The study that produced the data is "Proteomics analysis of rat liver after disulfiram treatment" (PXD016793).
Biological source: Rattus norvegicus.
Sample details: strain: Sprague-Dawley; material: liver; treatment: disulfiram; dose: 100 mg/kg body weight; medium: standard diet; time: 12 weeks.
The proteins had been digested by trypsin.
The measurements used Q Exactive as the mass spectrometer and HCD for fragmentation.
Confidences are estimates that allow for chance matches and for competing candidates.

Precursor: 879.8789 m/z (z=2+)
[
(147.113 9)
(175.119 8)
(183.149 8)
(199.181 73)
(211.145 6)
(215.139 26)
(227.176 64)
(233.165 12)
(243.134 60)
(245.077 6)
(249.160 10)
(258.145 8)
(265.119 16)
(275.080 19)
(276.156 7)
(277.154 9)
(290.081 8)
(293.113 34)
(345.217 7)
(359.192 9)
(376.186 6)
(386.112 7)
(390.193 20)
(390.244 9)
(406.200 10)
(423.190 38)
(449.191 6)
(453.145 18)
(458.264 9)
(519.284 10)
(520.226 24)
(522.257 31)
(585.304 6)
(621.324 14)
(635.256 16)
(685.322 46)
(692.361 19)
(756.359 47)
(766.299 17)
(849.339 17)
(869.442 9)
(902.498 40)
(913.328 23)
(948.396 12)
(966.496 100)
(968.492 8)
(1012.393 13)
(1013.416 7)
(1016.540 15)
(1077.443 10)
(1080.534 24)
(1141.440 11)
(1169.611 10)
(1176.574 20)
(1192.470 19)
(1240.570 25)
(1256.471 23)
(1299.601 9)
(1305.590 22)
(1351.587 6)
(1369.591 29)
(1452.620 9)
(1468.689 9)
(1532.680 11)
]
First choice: IEFLDEVM[Oxidation]MDAC[Carbamidomethyl]NR
Confidence: 0.95
Close rivals: nothing close
Modified residues: oxidation on M8 and carbamidomethylation on C12
Elemental formula: C72H115N19O26S3
Calculated monoisotopic mass: 1757.7423 Da
Error: +0.6 ppm
Explained intensity: 22%
Backbone bonds with an ion: 10 of 13
Organism: Rattus norvegicus
Neutral mass: 1757.743 Da
Order taken from the database: I1-E2, F3-L4, C12-N13
Peak labels: y_1 175.119, y_3 449.191, y_4 520.226, y_5 635.256, y_6 766.299, y_7 913.328, y_8 1012.393, y_9 1141.440, y_10 1256.471, b_2 243.134, y_8-CH4SO 948.396, y_9-CH4SO 1077.443, y_10-CH4SO 1192.470, y_12-CH4SO 1452.620, a_2 215.139
Likely co-fragmented peptide: LLYEC[Carbamidomethyl]NPIAYVM[Oxidation]EK, 2+, precursor 879.93. Ions: y_1 147.113, b_2 227.176, y_2 276.156, y_3 423.190, b_4 519.284, y_4 522.257, y_5 685.322, y_6 756.359, y_7 869.442, y_8 966.496, y_9 1080.534, y_10 1240.570, y_12 1532.680